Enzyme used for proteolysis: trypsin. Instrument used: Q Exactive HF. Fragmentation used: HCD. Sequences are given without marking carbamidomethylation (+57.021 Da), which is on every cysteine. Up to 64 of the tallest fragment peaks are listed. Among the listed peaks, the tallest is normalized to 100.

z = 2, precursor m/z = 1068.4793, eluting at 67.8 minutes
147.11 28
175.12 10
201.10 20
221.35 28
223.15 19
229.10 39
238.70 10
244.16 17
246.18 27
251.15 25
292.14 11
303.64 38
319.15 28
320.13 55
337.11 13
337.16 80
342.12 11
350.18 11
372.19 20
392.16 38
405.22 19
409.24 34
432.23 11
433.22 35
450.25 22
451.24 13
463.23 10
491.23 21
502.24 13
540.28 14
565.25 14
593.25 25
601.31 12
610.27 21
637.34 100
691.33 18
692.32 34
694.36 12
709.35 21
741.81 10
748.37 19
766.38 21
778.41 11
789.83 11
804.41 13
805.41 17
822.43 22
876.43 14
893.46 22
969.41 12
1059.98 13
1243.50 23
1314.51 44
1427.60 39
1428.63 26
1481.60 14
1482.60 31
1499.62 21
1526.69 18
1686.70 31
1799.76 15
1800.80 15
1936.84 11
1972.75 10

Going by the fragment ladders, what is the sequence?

The precursor sits at m/z 1068.4793 with charge 2+, so the neutral mass is 2134.944 Da.

y series, read from the C-terminus, beginning at water plus a proton (19.018):
y1 147.11: +128.09 = K
y2 246.18: +99.07 = V
y3 409.24: +163.06 = Y
y4 540.28: +131.04 = M
y5 637.34: +97.06 = P
y6 766.38: +129.04 = E
y(n) 1243.50: +477.12 = an unassigned stretch
y(n) 1427.60: +184.10 = a mass that would fit P + S
y(n) 1526.69: +99.09 = V
y(n) 1686.70: +160.01 = C(+57.02)
y(n) 1936.84: +250.14 = a mass that would fit H + L/I
MH+ - last y ion: 199.11 = a mass that would fit A + Q

b ladder (N-terminus first), start = proton (1.007):
b(n) 337.16: +336.15 = an unassigned stretch
b(n) 450.25: +113.09 = L/I
b(n) 610.27: +160.02 = C(+57.02)
b(n) 709.35: +99.08 = V
b(n) 822.43: +113.08 = L/I
b(n) 893.46: +71.03 = A
b(n) 1499.62: +606.16 = an unassigned stretch

From b 337.16, y 1936.84 and the neutral mass: 137.04 = H

Sequence with mass gaps: <gap 199.11>HLCVLA<gap 477.12>EPMYVK. Mass does not tell L from I, so L stands for either.

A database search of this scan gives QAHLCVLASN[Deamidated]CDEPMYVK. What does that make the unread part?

199.11 Da is QA, whose residues add up to 199.096.
477.12 Da is SN[Deamidated]C[Carbamidomethyl]D, whose residues add up to 477.117.
Peptide mass: 2134.949 Da (calculated).

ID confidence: probable, 90%
Peak identities: 147.11 = y1+, 201.10 = int(PM-CO), 223.15 = int(HL-CO), 229.10 = int(PM), 246.18 = y2+, 251.15 = int(HL), 319.15 = b3-H2O+, 320.13 = b3-NH3+, 337.16 = b3+, 392.16 = int(PMY), 409.24 = y3+, 432.23 = b4-H2O+, 433.22 = b4-NH3+, 450.25 = b4+, 491.23 = int(PMYV), 540.28 = y4+, 593.25 = b5-NH3+, 610.27 = b5+, 637.34 = y5+, 691.33 = b6-H2O+, 692.32 = b6-NH3+, 709.35 = b6+, 741.81 = b13-NH3++, 748.37 = y6-H2O+, 766.38 = y6+, 789.83 = b14-H2O++, 804.41 = b7-H2O+, 805.41 = b7-NH3+, 822.43 = b7+, 876.43 = b8-NH3+, 893.46 = b8+, 1059.98 = p-NH3++, 1243.50 = y10+, 1314.51 = y11+, 1427.60 = y12+, 1481.60 = b13-H2O+, 1482.60 = b13-NH3+, 1499.62 = b13+, 1526.69 = y13+, 1686.70 = y14+, 1936.84 = y16+